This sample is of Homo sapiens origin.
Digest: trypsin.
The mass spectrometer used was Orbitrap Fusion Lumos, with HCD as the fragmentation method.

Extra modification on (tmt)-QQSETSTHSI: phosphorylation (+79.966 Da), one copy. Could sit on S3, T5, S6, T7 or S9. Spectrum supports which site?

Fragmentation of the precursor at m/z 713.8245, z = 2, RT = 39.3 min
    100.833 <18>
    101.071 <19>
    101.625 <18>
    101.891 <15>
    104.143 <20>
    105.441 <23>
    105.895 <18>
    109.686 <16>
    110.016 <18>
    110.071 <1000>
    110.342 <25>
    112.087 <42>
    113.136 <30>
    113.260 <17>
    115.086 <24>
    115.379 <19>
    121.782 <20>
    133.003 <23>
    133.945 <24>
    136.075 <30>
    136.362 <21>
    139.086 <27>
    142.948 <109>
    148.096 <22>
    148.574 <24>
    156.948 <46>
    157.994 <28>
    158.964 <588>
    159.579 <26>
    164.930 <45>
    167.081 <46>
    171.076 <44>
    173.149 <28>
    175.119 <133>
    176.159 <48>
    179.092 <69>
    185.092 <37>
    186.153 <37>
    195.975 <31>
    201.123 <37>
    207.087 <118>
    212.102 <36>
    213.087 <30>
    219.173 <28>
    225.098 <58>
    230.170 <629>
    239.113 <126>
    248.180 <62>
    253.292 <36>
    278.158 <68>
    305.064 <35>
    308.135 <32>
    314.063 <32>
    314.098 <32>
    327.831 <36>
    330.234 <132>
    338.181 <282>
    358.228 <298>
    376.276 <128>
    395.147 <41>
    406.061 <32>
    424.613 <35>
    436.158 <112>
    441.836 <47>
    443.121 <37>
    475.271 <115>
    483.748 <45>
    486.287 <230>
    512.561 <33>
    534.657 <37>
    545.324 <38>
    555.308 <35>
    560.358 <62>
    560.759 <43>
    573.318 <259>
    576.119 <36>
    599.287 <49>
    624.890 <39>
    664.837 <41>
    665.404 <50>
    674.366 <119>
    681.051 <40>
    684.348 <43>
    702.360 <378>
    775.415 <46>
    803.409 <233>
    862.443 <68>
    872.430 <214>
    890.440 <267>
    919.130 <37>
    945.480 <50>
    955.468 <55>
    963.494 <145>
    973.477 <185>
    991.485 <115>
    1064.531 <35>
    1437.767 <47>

The site is S9, that is, (tmt)-QQSETSTHS(ph)I. Modification at S9 explains y3 at 436.158 and b7 at 991.485; modification at T7 does not. Evidence: y3 at 436.158, b6 at 890.440 and b7 at 991.485. Fits S9. Does not fit S6. Compatible with b5 at 803.409, b6 at 890.440 and b7 at 991.485: S9. Not compatible: T5.

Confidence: almost certain, 99%
Fragment annotation:
m/z 101.071: immonium Q
m/z 110.071: immonium H
m/z 201.123: y2-H3PO4
m/z 230.170: cleaved tag
m/z 239.113: internal TH
m/z 305.064: internal HS(ph)
m/z 330.234: a1
m/z 338.181: y3-H3PO4
m/z 358.228: b1
m/z 436.158: y3
m/z 486.287: b2
m/z 545.324: a3
m/z 555.308: b3-H2O
m/z 573.318: b3
m/z 599.287: b9-H3PO4^2
m/z 664.837: precursor-H3PO4^2
m/z 674.366: a4
m/z 684.348: b4-H2O
m/z 702.360: b4
m/z 775.415: a5
m/z 803.409: b5
m/z 862.443: a6
m/z 872.430: b6-H2O
m/z 890.440: b6
m/z 963.494: a7
m/z 973.477: b7-H2O
m/z 991.485: b7